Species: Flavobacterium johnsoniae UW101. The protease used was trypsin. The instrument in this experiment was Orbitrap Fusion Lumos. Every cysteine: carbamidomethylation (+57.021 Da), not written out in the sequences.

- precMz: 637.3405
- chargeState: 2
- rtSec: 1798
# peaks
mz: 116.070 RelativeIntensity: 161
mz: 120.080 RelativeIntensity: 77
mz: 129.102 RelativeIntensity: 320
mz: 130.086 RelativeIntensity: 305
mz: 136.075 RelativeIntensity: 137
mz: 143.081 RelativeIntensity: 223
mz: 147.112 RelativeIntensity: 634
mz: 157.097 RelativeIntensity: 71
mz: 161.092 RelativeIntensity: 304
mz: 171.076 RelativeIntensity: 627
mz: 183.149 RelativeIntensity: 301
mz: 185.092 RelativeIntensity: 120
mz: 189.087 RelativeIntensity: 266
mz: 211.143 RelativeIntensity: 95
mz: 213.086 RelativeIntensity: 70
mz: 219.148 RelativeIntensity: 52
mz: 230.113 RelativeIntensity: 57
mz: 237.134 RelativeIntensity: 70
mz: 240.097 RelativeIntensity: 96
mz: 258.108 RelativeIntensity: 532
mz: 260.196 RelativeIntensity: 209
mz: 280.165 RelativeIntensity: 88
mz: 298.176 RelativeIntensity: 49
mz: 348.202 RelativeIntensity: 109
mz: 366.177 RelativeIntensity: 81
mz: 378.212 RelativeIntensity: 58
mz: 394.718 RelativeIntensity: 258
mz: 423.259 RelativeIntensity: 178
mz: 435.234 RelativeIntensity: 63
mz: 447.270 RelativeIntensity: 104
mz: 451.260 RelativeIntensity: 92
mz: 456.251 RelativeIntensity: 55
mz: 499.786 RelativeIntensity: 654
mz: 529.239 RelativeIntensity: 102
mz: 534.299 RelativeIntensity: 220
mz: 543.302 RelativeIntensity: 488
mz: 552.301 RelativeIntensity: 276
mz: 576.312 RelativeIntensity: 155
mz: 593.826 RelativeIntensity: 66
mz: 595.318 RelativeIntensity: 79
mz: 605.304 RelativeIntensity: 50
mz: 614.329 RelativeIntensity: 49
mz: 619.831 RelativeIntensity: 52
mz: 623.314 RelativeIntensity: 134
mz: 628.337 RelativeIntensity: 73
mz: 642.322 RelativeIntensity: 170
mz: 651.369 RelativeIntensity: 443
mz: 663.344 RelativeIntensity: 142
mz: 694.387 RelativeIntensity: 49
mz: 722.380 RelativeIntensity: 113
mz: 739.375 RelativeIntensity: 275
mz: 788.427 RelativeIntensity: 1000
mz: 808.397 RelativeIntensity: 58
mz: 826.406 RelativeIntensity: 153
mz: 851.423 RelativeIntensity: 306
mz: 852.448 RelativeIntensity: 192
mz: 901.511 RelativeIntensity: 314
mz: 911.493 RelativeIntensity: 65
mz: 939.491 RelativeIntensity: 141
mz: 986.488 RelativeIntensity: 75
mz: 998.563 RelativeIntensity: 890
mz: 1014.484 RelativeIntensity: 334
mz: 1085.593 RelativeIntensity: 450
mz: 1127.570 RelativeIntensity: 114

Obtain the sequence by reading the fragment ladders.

Converting the precursor at m/z 637.3405 (2+) to neutral mass gives 1272.666 Da.

Stepping through the y ions from the C-terminus, beginning from water plus a proton (19.018):
y1 147.112: +128.094 = K
y2 260.196: +113.084 = L/I
y3 423.259: +163.063 = Y
y4 552.301: +129.042 = E
y5 651.369: +99.068 = V
y6 788.427: +137.058 = H
y7 901.511: +113.084 = L/I
y8 998.563: +97.052 = P
y9 1085.593: +87.030 = S
Intact peptide (MH+) less the final y ion: 188.08 = a gap consistent with G + M, or S + T

The b ladder begins at 1.007 (a proton) and is read from the N-terminus:
b2 189.087: +188.080 = a gap consistent with G + M, or S + T
b? 623.314: +434.227 = residues not identified by this step
b? 722.380: +99.066 = V
b? 851.423: +129.043 = E
b? 1014.484: +163.061 = Y
b? 1127.570: +113.086 = L/I
Going from the last b ion to the whole peptide (MH+ minus water): 128.09 = K

Result: <188.080>SPLHVEYLK, incomplete where a mass is shown. Mass does not tell L from I, so L stands for either.

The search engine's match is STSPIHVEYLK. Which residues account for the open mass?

188.080: ST, 188.080 by calculation
Total: 1272.671 Da calculated, 1272.666 Da from the precursor.

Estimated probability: 0.99
Ions assigned:
129.102: y_1-18
130.086: y_1-17
136.075: imm(Y)
147.112: y_1
157.097: SP-28 internal
161.092: a_2
171.076: b_2-18
183.149: PI-28 internal
185.092: SP internal
189.087: b_2
211.143: PI internal
237.134: HV internal
258.108: b_3-18
260.196: y_2
280.165: SPI-18 internal
298.176: SPI internal
348.202: PIH internal
366.177: HVE internal
394.718: y_6^2+
423.259: y_3
435.234: SPIH internal
447.270: PIHV internal
451.260: y_7^2+
499.786: y_8^2+
529.239: HVEY internal
543.302: y_9^2+
552.301: y_4
576.312: PIHVE internal
593.826: y_10^2+
595.318: a_6
605.304: b_6-18
623.314: b_6
628.337: prec-18^2+
651.369: y_5
694.387: a_7
722.380: b_7
739.375: PIHVEY internal
788.427: y_6
851.423: b_8
901.511: y_7
986.488: a_9
998.563: y_8
1014.484: b_9
1085.593: y_9
1127.570: b_10